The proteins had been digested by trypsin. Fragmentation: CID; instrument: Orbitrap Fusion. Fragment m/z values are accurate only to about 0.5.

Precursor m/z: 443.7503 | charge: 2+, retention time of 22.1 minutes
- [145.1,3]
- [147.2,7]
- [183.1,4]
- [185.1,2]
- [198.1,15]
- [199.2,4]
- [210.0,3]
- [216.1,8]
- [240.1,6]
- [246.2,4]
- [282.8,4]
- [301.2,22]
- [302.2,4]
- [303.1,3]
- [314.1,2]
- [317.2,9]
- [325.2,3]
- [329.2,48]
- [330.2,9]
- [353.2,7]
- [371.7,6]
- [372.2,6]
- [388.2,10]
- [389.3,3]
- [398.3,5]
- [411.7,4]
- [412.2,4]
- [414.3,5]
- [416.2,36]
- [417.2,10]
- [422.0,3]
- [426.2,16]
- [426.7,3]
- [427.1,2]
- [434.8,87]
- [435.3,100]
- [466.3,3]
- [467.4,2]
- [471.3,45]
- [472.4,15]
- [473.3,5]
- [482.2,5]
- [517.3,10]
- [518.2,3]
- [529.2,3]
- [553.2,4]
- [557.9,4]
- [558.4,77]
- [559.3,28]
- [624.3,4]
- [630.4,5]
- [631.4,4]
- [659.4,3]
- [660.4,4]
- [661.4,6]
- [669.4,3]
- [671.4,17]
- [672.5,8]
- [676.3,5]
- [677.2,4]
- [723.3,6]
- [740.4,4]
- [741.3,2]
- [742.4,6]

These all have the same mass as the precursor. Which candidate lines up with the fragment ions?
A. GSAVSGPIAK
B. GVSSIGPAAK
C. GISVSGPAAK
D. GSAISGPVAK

D

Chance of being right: 0.99
Assignments:
147.2 y1
317.2 y3
414.3 y4
471.3 y5
558.4 y6
671.4 y7
742.4 y8
145.1 b2
216.1 b3
329.2 b4
416.2 b5
669.4 b8
740.4 b9
198.1 b3-H2O
398.3 b5-H2O
301.2 a4
388.2 a5
434.8 parent-H2O++
417.2 b5 13C
472.4 y5 13C
559.3 y6 13C
672.5 y7 13C